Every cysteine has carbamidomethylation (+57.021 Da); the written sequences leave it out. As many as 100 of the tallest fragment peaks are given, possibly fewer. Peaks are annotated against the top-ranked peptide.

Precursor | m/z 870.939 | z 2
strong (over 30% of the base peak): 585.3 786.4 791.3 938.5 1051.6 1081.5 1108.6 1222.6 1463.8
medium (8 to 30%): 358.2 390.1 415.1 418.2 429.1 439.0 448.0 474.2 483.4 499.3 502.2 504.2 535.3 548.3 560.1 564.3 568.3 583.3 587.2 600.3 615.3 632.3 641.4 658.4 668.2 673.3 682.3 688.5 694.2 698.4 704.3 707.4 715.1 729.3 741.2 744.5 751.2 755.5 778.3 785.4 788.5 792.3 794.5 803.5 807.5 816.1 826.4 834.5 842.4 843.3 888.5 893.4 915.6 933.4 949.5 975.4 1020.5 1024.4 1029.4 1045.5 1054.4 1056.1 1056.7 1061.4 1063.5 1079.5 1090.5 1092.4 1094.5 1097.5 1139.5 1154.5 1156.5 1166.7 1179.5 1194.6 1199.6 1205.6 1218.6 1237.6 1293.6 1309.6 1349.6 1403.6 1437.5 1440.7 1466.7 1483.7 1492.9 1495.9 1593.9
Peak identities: {"y4": 504.2, "y6 +AE": 704.3, "y7 +S": 791.3, "y8 +F": 938.5, "y9 +L": 1051.6, "y10 2+ +N": 583.3, "y11 +G": 1222.6, "y12 +A": 1293.6, "y13 +F": 1440.7, "b11": 1108.6, "b12 +E": 1237.6, "y5-H2O": 615.3, "y11-NH3": 1205.6, "b5-NH3": 502.2, "b7-NH3": 673.3, "b8-H2O": 785.4, "b8-NH3": 786.4, "b9-NH3": 933.4, "b11-H2O": 1090.5, "a6": 548.3, "y7 iso1": 792.3}
Best candidate: SVNFAGNLFSAESLER (confidence 0.99)
Modified residues: none | Elemental formula: C76H117N21O26 | Intensity explained: 33% | Cleavages seen: 10 of 15 | Precursor neutral mass: 1739.863 Da

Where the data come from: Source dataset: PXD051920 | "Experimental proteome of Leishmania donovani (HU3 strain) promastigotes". Sampled organism(s): Leishmania donovani. Sample details: strain: HU3; material: promastigote cells; time: mid-logarithmic growth phase; medium: RPMI with 10% fetal bovine serum and hemin. Digested with trypsin. Run on LTQ Orbitrap Velos. Fragment m/z values are accurate only to about 0.5.